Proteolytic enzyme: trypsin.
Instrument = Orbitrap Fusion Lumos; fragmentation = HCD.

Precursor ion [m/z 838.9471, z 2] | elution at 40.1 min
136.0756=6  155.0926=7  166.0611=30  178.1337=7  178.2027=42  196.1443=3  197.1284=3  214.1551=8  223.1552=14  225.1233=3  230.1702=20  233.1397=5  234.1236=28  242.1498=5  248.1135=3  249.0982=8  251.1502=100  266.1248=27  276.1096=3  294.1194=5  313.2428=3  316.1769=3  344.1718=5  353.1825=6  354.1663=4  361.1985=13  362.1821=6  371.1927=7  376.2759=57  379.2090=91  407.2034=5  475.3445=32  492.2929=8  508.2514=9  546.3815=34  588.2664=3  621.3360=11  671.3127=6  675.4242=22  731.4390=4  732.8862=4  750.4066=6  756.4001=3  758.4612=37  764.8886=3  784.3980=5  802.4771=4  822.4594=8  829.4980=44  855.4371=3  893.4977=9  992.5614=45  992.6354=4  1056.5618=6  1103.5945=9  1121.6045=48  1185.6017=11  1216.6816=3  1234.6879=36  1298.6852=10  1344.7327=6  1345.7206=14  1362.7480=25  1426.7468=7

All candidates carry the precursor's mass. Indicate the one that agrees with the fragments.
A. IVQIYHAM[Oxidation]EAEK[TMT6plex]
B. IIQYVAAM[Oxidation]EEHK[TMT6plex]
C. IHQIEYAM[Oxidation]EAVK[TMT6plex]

(C)
A count of matched b and y ions gives 1 for A, 1 for B and 16 for C.

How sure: 99%
Peak labels: 136.08 = imm Y; 214.16 = int QI-CO; 223.16 = a2; 230.17 = tag ion; 233.14 = b2-H2O; 242.15 = int QI; 251.15 = b2; 266.12 = int HQ; 353.18 = int QIE-H2O; 361.20 = b3-H2O; 362.18 = b3-NH3; 371.19 = int QIE; 376.28 = y1; 379.21 = b3; 475.34 = y2; 492.29 = b4; 508.25 = int HQIE; 546.38 = y3; 621.34 = b5; 675.42 = y4; 756.40 = a6; 758.46 = y5-CH4SO; 784.40 = b6; 822.46 = y5; 829.50 = y6-CH4SO; 855.44 = b7; 893.50 = y6; 992.56 = y7-CH4SO; 1056.56 = y7; 1121.60 = y8-CH4SO; 1185.60 = y8; 1234.69 = y9-CH4SO; 1298.69 = y9; 1362.75 = y10-CH4SO; 1426.75 = y10